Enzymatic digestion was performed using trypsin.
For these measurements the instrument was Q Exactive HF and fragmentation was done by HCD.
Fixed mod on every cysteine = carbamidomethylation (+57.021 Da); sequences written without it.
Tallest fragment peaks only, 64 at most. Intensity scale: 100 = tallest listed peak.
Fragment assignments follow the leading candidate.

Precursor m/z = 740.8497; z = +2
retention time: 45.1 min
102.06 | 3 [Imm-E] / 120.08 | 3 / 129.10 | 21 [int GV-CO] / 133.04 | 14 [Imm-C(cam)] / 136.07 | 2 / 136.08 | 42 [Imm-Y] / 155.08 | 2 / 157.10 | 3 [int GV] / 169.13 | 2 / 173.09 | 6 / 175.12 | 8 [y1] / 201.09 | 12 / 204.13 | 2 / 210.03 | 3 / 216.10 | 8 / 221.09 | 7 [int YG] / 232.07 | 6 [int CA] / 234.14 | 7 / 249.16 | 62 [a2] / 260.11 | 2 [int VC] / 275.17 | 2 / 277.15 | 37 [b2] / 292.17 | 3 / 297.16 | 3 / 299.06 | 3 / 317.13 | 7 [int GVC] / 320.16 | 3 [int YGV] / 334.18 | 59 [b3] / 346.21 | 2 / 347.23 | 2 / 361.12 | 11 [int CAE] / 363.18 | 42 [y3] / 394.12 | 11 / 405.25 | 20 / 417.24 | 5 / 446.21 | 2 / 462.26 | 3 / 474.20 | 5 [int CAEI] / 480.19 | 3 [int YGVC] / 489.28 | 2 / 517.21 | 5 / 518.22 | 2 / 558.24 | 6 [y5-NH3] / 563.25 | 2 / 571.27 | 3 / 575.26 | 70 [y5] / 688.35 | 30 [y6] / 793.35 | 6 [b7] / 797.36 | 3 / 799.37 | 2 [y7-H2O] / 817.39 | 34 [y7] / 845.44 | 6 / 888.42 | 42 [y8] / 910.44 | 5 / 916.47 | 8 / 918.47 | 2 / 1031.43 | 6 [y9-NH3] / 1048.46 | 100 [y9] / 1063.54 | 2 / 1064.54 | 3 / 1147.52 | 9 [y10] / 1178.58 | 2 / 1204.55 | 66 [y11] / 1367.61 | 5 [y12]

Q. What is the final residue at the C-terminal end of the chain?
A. Arginine, R.

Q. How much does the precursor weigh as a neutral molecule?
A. The calculation (m/z − 1.00728) × 2 returns 1479.685 Da.

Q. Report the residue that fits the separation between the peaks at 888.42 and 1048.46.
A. With a residue mass of 160.03, cysteine (C) with carbamidomethylation matches the gap of 160.04.

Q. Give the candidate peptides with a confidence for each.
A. IYGVCAEIPDGMR
Estimated confidence: firm, 99%
Looks chimeric with: AETNFAEEVAAAAKG [z=2] - 201.09 b2, 204.13 y2, 275.17 y3, 346.21 y4, 417.24 y5, 563.25 b5, 845.44 y9, 916.47 y10, 1063.54 y11